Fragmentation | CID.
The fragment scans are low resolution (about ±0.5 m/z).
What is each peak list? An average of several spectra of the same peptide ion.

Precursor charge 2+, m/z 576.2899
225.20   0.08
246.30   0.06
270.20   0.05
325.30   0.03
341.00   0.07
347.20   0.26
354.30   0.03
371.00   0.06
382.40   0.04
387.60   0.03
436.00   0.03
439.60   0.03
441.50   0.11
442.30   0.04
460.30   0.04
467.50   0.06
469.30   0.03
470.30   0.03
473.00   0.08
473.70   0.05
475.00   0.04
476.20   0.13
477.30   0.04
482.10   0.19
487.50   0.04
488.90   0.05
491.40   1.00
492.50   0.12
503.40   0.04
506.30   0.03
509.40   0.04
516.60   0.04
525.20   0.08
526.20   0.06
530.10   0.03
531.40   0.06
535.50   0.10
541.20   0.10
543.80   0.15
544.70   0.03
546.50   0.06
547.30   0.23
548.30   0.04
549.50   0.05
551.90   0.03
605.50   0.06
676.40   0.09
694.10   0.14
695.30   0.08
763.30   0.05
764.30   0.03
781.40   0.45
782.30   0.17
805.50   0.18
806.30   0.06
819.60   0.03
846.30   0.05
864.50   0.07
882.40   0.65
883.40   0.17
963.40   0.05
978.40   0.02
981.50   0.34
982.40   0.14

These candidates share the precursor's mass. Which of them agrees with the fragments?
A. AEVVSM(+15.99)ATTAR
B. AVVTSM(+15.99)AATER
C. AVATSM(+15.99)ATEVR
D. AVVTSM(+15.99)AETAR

D
Count of matched b and y ions: 5 for A, 14 for B, 3 for C and 16 for D.

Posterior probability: 99%
Peak identities:
* 491.40 = y9(2+)
* 882.40 = y8
* 781.40 = y7
* 981.50 = y9
* 347.20 = y3
* 547.30 = y5
* 805.50 = b8
* 883.40 = y8 iso1
* 782.30 = y7 iso1
* 982.40 = y9 iso1
* 476.20 = y4
* 676.40 = b7
* 864.50 = y8-18
* 246.30 = y2
* 963.40 = y9-18
* 763.30 = y7-18
* 270.20 = b3
* 548.30 = y5 iso1
* 477.30 = y4 iso1